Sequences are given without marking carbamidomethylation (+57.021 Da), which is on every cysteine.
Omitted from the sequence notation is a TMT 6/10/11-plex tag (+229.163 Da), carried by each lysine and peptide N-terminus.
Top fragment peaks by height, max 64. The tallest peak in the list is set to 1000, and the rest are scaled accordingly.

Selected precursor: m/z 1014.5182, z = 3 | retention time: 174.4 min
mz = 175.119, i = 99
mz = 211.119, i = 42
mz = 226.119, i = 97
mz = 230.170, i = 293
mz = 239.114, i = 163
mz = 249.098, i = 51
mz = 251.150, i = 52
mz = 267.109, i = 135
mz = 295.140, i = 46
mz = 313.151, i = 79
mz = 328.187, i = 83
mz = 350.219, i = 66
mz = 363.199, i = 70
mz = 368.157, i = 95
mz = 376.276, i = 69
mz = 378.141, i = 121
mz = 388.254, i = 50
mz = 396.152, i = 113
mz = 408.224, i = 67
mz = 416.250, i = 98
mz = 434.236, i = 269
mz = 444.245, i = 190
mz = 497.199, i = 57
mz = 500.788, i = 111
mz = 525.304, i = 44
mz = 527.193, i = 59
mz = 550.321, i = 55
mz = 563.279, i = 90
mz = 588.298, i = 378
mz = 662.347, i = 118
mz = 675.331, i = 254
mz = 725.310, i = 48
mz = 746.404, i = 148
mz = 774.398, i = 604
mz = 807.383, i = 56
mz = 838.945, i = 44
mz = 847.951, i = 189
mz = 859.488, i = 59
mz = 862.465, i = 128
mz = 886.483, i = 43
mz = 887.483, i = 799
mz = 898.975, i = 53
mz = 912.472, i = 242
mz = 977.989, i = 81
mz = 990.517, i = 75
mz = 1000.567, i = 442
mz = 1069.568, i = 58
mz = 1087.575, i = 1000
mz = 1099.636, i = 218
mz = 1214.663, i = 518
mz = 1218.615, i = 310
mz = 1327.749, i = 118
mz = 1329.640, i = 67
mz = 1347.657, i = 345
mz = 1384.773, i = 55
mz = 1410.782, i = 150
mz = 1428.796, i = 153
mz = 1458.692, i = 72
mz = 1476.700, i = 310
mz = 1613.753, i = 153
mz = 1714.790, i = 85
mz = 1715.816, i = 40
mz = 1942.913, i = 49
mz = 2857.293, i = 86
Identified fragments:
1087.575: y10
887.483: b6
774.398: b5
1214.663: b9
1000.567: b7
588.298: b3
1347.657: y12
1476.700: y13
1218.615: y11
230.170: tag ion
434.236: y4
675.331: b4
912.472: b14++
1099.636: b8
847.951: b13++
239.114: int(TH)
1428.796: b11
1613.753: y14
1410.782: b11-H2O
746.404: a5
267.109: int(HE)
862.465: y8
378.141: int(HEE-H2O)
1327.749: b10
662.347: y6
396.152: int(HEE)
175.119: y1
416.250: b1
226.119: int(PQ)
368.157: int(THE)
563.279: y5
328.187: int(LVD)
977.989: b15++
313.151: int(PQS)
990.517: y9
1458.692: y13-H2O
363.199: y3
1329.640: y12-H2O
859.488: a6
527.193: int(HEEM)
1069.568: y10-H2O
497.199: int(THEE)
807.383: y14++
249.098: int(HE-H2O)
388.254: a1
1942.913: y17
295.140: int(PQS-H2O)
525.304: int(PQSIV)
838.945: b13-H2O++
211.119: int(TH-CO)
Interpretation: WGDSVLLVDLTHEEMPQSIVEATSR
Confidence: 0.99
Chemical formula: C130[13C]4H214N33[15N]O44S | Intensity explained: 90% | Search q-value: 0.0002 | Protein: Large ribosomal subunit protein uL4m (MRPL4, Q9BYD3) | Order not shown by the fragments: G2-D3, S18-I19, T23-S24

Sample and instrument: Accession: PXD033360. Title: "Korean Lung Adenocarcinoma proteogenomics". This sample is of Homo sapiens origin. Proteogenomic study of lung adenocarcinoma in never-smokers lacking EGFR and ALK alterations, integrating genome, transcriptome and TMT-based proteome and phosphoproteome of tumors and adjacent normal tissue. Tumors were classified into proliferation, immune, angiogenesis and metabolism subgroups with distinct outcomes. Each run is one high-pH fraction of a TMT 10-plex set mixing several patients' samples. Recorded for this sample: material: lung tissue; clinical group: never-smoker lung adenocarcinoma without EGFR or ALK alteration; extract: tryptic peptides, high-pH reversed-phase fraction, global proteome; fraction: 13. The digestion used trypsin. Data were collected with HCD fragmentation on Q Exactive.